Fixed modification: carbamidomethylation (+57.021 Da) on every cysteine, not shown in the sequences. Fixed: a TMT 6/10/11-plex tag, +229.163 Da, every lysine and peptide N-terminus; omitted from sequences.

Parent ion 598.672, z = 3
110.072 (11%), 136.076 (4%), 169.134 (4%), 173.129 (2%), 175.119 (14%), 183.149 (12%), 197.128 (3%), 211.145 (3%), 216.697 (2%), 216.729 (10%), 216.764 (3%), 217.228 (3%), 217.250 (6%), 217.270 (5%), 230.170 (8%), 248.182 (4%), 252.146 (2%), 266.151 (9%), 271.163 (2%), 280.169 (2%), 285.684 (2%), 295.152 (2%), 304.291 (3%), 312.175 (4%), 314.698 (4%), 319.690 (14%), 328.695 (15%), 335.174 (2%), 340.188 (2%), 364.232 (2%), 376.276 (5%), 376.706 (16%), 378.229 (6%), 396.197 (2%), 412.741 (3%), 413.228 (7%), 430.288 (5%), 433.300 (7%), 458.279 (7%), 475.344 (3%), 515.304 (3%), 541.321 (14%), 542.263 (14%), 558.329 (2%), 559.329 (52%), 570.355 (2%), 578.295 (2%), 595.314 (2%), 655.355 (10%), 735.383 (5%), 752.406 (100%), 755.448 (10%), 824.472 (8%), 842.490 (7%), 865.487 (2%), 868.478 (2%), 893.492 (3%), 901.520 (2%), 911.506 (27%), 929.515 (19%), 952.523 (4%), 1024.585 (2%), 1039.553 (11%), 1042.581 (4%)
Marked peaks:
- y6, 752.406
- b3, 559.329
- b7-H2O, 911.506
- b7, 929.515
- y6^2, 376.706
- b3-H2O, 541.321
- y1, 175.119
- y4, 542.263
- int(IP-CO), 183.149
- immonium H, 110.072
- y9, 1039.553
- b5, 755.448
- y5, 655.355
- b6-H2O, 824.472
- tag ion, 230.170
- y3, 413.228
- b6, 842.490
- b2, 458.279
- a2, 430.288
- y6-NH3, 735.383
- int(PV-CO), 169.134
- b8, 1042.581
- y2, 312.175
- y8, 952.523
- int(IP), 211.145
- int(PV), 197.128
- int(PIETH), 578.295
- a7, 901.520
- b8-H2O, 1024.585
- y2-NH3, 295.152
- int(PIE), 340.188
- y7, 865.487
- y3-NH3, 396.197
Possible sequences:
1) EVTPVSSIPIETHR 99%
Share of listed intensity explained: 74% | Bonds covered: 11 of 13 | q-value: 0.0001 | Species: Rattus norvegicus | Precursor neutral mass: 1792.994 Da

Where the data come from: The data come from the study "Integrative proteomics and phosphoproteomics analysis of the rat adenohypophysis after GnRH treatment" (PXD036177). Origin (species): Rattus norvegicus. Sample conditions: material: adenohypophysis; multiplexed conditions: negative control and GnRH (gonadorelin) treated. Proteins were proteolysed with trypsin. Setup: Q Exactive HF, HCD.